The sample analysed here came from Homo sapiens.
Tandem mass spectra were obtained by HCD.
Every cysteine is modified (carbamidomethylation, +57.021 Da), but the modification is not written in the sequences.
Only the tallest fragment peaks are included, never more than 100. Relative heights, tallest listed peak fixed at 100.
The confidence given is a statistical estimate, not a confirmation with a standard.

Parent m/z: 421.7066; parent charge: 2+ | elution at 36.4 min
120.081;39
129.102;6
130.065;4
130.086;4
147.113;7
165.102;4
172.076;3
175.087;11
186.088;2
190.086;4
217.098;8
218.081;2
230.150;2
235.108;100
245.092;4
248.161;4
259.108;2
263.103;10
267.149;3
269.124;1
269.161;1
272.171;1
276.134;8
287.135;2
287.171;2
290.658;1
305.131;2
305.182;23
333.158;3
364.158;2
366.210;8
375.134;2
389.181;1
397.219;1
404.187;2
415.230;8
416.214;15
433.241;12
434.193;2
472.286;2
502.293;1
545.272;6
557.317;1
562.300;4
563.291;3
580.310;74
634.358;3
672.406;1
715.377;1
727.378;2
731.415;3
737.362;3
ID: DFFQGTK (0.99)
Molecular formula: C39H55N9O12; Monoisotopic mass: 841.3970 Da; Bond coverage: 6 of 6; Measured neutral mass: 841.399 Da; Order not fixed by the main ion series: none
Peak assignments:
147.113 → y1 +K
248.161 → y2 +T
305.182 → y3 +G
433.241 → y4 +Q
580.310 → y5 +F
290.658 → y5(2+)
727.378 → y6 +F
263.103 → b2 +DF
129.102 → y1-H2O
130.086 → y1-NH3
230.150 → y2-H2O
287.171 → y3-H2O
415.230 → y4-H2O
416.214 → y4-NH3
562.300 → y5-H2O
245.092 → b2-H2O
235.108 → a2
186.088 → int(QG)
269.124 → int(QGT-H2O)
276.134 → int(FQ)
287.135 → int(QGT)
333.158 → int(FQG)
120.081 → imm(F)